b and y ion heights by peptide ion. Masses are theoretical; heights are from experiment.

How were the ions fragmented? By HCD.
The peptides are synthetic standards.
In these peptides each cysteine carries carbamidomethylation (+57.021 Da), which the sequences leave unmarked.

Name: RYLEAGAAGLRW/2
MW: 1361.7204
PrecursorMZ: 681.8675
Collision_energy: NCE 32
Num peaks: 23
205.097 21 y1
320.172 8 b2
345.682 1 b6^2
361.198 6 y2
416.719 5 b8^2
433.256 6 b3
445.230 4 b9^2
474.282 2 y3
531.304 5 y4
562.298 38 b4
579.823 100 b11^2
602.341 6 y5
633.336 8 b5
690.357 13 b6
730.399 17 y7
761.394 26 b7
801.437 47 y8
832.431 26 b8
889.453 46 b9
930.479 21 y9
1002.537 30 b10
1043.563 27 y10
1206.627 34 y11

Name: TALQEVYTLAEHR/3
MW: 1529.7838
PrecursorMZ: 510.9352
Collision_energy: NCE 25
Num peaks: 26
156.593 2 y2^2
173.092 81 b2
175.119 5 y1
256.632 4 y4^2
286.176 11 b3
312.178 12 y2
313.174 6 y5^2
363.698 8 y6^2
414.235 3 b4
441.220 13 y3
445.230 13 y7^2
494.764 10 y8^2
512.258 33 y4
543.277 5 b5
559.285 35 y9^2
623.315 46 y10^2
625.342 15 y5
642.346 6 b6
679.857 100 y11^2
715.375 15 y12^2
726.389 16 y6
805.409 2 b7
889.453 16 y7
906.457 1 b8
988.521 5 y8
1117.564 8 y9

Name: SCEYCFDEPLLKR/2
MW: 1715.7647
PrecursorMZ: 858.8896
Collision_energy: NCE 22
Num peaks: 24
175.119 46 y1
248.070 43 b2
303.214 31 y2
377.113 81 b3
416.298 11 y3
540.176 42 b4
589.305 8 y9^2
626.435 89 y5
670.837 58 y10^2
700.207 26 b5
735.358 55 y11^2
755.477 100 y6
815.374 22 y12^2
847.275 16 b6
870.504 59 y7
962.302 58 b7
1017.573 54 y8
1091.344 26 b8
1177.603 80 y9
1301.481 7 b10
1340.667 41 y10
1414.565 10 b11
1469.709 23 y11
1542.660 11 b12

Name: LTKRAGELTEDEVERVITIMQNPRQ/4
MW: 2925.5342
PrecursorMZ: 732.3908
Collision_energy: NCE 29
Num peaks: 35
147.076 100 y1
215.139 20 b2
378.722 4 b7^2
387.190 12 y6^2
400.230 36 y3
435.264 12 b8^2
485.788 12 b9^2
494.256 8 y8^2
514.273 40 y4
550.309 24 b10^2
550.798 8 y9^2
576.636 16 b15^3
607.822 24 b11^2
609.658 28 b16^3
642.332 76 y5
647.353 20 b17^3
672.344 16 b12^2
678.382 12 y11^2
681.036 36 b18^3
742.904 16 y12^2
756.436 20 b7
773.372 56 y6
792.438 32 y13^2
856.959 28 y14^2
864.450 16 b15^2
886.456 16 y7
904.808 20 y23^3
913.984 16 b16^2
914.473 88 y15^2
978.994 44 y16^2
987.504 24 y8
1021.050 32 b18^2
1029.518 28 y17^2
1077.592 44 b19^2
1143.112 16 b20^2

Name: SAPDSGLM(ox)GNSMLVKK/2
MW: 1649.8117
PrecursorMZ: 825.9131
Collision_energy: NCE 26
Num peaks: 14
147.113 2 y1
275.208 8 y2
374.276 3 y3
640.839 12 y12^2
705.433 2 y6
746.879 100 y14^2
775.329 2 b8
782.397 3 y15^2
876.497 7 y8
1023.533 5 y9
1136.617 2 y10
1193.638 3 y11
1280.670 2 y12
1376.618 2 b14

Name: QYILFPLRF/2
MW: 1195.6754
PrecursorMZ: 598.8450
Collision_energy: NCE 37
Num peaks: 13
166.086 2 y1
266.666 5 y4^2
292.129 24 b2
322.187 5 y2
340.200 2 y5^2
405.213 15 b3
435.271 4 y3
516.305 10 b8^2
532.324 100 y4
679.393 77 y5
792.477 90 y6
905.561 70 y7
1068.624 11 y8